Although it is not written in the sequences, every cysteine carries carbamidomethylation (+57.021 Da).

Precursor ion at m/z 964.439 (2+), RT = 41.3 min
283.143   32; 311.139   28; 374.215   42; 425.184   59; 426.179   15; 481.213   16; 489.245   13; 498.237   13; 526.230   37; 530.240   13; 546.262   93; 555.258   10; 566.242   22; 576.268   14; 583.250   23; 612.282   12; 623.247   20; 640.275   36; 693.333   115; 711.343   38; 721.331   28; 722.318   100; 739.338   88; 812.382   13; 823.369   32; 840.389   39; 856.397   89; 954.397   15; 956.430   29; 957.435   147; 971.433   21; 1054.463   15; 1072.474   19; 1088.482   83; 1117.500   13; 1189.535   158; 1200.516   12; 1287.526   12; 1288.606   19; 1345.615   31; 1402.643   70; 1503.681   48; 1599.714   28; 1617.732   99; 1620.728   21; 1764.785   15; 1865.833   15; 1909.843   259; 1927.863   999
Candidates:
#1 YFNTGGVTMTYFGDGAAR	0.99
Modifications: none; Theoretical neutral mass: 1926.8570 Da; Intensity explained: 86%; Bonds covered: 14 of 17; Protein: Pyruvate dehydrogenase E1 component subunit alpha (pdhA, A0A1M5GET3); Position in protein: 134-151; Species: Flavobacterium johnsoniae; Order taken from the database: G15-R18
Fragment matches: 374.215 = y4 | 489.245 = y5 | 546.262 = y6 | 693.333 = y7 | 856.397 = y8 | 957.435 = y9 | 1088.482 = y10 | 1189.535 = y11 | 1288.606 = y12 | 1345.615 = y13 | 1402.643 = y14 | 1503.681 = y15 | 1617.732 = y16 | 1764.785 = y17 | 311.139 = b2 | 425.184 = b3 | 526.230 = b4 | 583.250 = b5 | 640.275 = b6 | 739.338 = b7 | 840.389 = b8 | 971.433 = b9 | 1072.474 = b10 | 1599.714 = y16-H2O | 623.247 = b6-NH3 | 721.331 = b7-H2O | 722.318 = b7-NH3 | 823.369 = b8-NH3 | 954.397 = b9-NH3 | 1054.463 = b10-H2O | 283.143 = a2 | 498.237 = a4 | 555.258 = a5 | 612.282 = a6 | 711.343 = a7 | 1927.863 = precursor

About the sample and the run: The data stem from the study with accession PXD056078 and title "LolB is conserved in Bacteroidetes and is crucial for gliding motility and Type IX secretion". This one is from Flavobacterium johnsoniae. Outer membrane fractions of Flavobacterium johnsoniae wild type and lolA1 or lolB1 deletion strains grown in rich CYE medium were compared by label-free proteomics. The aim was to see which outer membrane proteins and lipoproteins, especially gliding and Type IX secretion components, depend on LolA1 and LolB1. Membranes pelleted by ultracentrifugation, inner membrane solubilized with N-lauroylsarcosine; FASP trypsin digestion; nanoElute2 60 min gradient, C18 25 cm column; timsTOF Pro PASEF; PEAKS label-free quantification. The peptides come from proteins digested with trypsin. The instrument was timsTOF Pro.